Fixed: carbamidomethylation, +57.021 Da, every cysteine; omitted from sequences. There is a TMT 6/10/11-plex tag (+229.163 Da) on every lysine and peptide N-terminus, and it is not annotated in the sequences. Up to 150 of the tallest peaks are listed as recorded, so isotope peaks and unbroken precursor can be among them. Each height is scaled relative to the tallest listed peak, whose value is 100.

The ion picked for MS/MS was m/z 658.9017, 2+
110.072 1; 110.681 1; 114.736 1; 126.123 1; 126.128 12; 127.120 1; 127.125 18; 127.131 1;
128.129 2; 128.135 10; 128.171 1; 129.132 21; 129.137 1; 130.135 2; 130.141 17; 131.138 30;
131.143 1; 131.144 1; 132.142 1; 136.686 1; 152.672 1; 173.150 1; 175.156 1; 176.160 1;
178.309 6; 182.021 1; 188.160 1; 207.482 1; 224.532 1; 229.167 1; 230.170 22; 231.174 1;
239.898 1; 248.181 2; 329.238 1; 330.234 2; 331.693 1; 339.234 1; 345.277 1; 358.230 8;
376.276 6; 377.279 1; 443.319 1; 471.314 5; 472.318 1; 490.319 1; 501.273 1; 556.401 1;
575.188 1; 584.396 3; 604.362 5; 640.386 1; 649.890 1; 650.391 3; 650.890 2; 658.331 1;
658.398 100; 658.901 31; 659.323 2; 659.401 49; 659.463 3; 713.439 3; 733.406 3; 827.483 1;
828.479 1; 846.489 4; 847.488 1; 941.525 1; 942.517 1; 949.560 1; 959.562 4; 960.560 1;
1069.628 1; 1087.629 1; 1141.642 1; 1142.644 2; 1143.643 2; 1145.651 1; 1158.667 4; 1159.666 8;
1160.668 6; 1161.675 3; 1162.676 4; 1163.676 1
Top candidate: QLLENNK
Certainty: 99%
PTMs: only the fixed ones
Elemental formula: C52[13C]8H103N13[15N]2O17
Monoisotopic mass: 1315.7865 Da
Explained intensity: 61%
Measured neutral mass: 1315.789 Da
Order taken from the database: none
Fragment ions: y1 = 376.276 | y2 = 490.319 | y3 = 604.362 | y4 = 733.406 | y5 = 846.489 | b1 = 358.230 | b2 = 471.314 | b3 = 584.396 | b4 = 713.439 | b5 = 827.483 | b6 = 941.525 | a1 = 330.234 | a2 = 443.319 | a3 = 556.401 | precursor-H2O++ = 649.890 | precursor-NH3++ = 650.391 | precursor++ = 658.901 | intact tag = 230.170 | reporter = 126.123 | reporter = 126.128 | reporter = 127.120 | reporter = 127.125 | reporter = 127.131 | reporter = 128.129 | reporter = 128.135 | reporter = 129.132 | reporter = 129.137 | reporter = 130.135 | reporter = 130.141 | reporter = 131.138 | reporter = 131.143 | reporter = 131.144 | reporter 13C = 132.142 | intact tag 13C = 231.174 | y1 13C = 377.279 | b2 13C = 472.318 | precursor-NH3++ 13C = 650.890 | precursor++ 13C = 659.401 | b5 13C = 828.479 | y5 13C = 847.488

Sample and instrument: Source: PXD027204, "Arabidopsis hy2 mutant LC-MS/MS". In terms of species, the sample is from Arabidopsis thaliana. Sample conditions: strain: Col-4; material: seedlings; genotype: wild type; medium: half-strength Murashige and Skoog, 1% sucrose, agar; fraction: 5. Enzyme: trypsin. Instrument and fragmentation method: Orbitrap Fusion Lumos, HCD.